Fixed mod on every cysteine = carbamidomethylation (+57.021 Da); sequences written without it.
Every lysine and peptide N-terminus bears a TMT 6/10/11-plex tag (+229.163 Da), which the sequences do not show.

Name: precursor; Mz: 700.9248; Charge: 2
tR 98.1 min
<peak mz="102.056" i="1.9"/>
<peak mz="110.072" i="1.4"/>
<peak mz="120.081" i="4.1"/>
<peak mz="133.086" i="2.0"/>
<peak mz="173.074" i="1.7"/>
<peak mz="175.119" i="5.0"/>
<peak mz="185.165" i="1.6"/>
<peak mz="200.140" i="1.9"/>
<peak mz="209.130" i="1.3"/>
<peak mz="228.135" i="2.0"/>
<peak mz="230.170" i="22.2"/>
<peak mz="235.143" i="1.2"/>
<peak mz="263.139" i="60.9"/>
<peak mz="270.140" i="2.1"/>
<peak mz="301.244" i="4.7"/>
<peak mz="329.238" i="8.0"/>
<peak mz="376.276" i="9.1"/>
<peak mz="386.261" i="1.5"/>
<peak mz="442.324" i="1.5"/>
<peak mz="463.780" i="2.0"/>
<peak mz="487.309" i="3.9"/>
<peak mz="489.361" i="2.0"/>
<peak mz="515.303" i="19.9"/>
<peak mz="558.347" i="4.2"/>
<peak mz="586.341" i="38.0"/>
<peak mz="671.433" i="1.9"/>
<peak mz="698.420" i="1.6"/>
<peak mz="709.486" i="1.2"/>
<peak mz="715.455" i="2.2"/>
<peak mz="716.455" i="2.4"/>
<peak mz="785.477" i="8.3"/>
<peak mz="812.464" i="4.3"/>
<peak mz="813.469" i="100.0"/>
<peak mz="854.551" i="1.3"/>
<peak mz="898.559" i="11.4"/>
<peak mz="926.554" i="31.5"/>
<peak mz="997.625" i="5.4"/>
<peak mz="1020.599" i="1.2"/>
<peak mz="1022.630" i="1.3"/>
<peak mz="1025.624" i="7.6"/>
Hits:
- VGEALNLVIPF (99%)
Bonds covered: 8 of 10 | Taxon: Mus musculus | Measured neutral mass: 1399.835 Da | Termini: one end was not made by the enzyme | Stretches of unproven order: L5-N6, P10-F11
Identified fragments: 102.056 immonium E, 120.081 immonium F, 200.140 int LN-CO, 228.135 int LN, 230.170 whole tag, 263.139 y2, 301.244 a1, 329.238 b1, 386.261 b2, 487.309 a3, 515.303 b3, 558.347 a4, 586.341 b4, 785.477 a6, 813.469 b6, 898.559 a7, 926.554 b7, 997.625 a8, 1025.624 b8

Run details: Taxonomy: Mus musculus. Sample conditions: material: skeletal muscle. Proteolysis: trypsin. Spectrometer: Q Exactive HF.